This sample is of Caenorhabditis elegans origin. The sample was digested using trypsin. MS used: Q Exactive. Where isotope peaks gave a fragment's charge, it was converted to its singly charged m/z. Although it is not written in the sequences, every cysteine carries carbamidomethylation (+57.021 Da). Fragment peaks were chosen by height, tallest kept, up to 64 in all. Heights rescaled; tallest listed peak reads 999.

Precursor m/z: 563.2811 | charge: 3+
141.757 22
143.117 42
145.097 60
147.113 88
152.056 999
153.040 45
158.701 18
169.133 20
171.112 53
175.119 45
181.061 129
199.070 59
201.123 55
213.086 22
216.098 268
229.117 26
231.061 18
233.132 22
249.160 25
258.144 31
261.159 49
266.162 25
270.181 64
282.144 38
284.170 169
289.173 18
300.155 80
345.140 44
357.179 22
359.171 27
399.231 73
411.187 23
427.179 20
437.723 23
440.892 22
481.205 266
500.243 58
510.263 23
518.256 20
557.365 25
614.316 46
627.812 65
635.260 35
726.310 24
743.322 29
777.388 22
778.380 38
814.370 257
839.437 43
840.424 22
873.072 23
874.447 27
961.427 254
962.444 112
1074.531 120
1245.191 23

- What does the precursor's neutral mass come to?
  Neutral mass: 1686.821 Da; formula: (m/z − 1.00728) × 3.

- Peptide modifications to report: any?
  No modifications to list.

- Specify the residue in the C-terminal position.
  Lysine, symbol K.

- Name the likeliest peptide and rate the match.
  SQEVAVIFAQDTDHK, probability 99%

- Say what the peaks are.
  147.11 is y1, 284.17 is y2, 500.24 is y4, 743.32 is y6, 814.37 is y7, 961.43 is y8, 1074.53 is y9, 216.10 is b2, 345.14 is b3, 614.32 is b6, 266.16 is y2-H2O, 726.31 is y6-NH3, 199.07 is b2-NH3, 427.18 is b4-NH3, 270.18 is internal VAV, 282.14 is internal EVA-H2O, 300.16 is internal EVA, 357.18 is internal QEV

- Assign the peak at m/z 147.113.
  The signal at m/z 147.113 is annotated y1: the last residue (K), charge 1+.